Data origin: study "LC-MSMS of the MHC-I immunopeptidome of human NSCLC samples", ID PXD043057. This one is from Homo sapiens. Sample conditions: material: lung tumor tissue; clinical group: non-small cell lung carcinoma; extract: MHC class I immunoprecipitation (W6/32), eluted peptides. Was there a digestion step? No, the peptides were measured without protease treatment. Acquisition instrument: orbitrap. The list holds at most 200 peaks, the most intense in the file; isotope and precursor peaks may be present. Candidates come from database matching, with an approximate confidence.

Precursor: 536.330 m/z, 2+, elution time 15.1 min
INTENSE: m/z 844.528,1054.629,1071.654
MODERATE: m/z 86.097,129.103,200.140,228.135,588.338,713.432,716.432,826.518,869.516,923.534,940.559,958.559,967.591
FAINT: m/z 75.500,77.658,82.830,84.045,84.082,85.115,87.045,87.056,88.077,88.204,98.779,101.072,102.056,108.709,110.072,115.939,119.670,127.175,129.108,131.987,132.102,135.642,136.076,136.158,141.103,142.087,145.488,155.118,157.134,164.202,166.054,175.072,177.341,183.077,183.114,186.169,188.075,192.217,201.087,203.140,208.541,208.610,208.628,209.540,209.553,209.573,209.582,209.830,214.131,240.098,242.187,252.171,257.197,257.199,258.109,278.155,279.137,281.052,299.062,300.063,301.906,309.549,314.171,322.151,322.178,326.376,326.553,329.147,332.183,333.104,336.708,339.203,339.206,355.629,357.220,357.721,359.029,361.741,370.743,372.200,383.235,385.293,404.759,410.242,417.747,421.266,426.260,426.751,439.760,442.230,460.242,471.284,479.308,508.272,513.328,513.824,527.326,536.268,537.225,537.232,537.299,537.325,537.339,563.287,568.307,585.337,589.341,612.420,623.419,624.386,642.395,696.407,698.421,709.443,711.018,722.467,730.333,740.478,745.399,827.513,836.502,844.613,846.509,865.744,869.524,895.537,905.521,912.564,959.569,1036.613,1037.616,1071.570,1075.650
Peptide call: NIKKKQEAL (confident)
Modifications: none
Formula: C47H86N14O14
Theoretical neutral mass: 1070.6448 Da
Matched intensity: 70%
Bonds covered: 8 of 8
Protein match: Spectrin alpha chain, non-erythrocytic 1 (SPTAN1, Q13813)
Location: 754-762
Protein's organism: Homo sapiens
Neutral mass: 1070.645 Da
Order not fixed by the main ion series: none
Annotation:
1071.654: precursor+
844.528: y7+
200.140: a2+
940.559: b8+
716.432: y6+
923.534: b8-NH3+
86.097: immonium L/I
826.518: y7-H2O+
869.516: b7+
228.135: b2+
588.338: y5+
912.564: a8+
479.308: y8++
132.102: y1+
426.751: b7-NH3++
203.140: y2+
527.326: precursor-H2O++
257.197: internal KK
84.082: immonium K-NH3
442.230: y4-H2O+
698.421: y6-H2O+
426.260: b7-H2O++
460.242: y4+
612.420: b5+
740.478: b6+
201.087: internal EA
722.467: b6-H2O+
385.293: internal KKK
258.109: internal QE
314.171: y3-H2O+
87.056: a1+
370.743: b6++
101.072: immonium Q
339.203: b3-NH3+
242.187: internal IK
589.341: y5+ M+1
183.077: internal EA-H2O
332.183: y3+
84.045: immonium E-H2O
361.741: b6-H2O++
329.147: internal QEA
240.098: internal QE-H2O
102.056: immonium E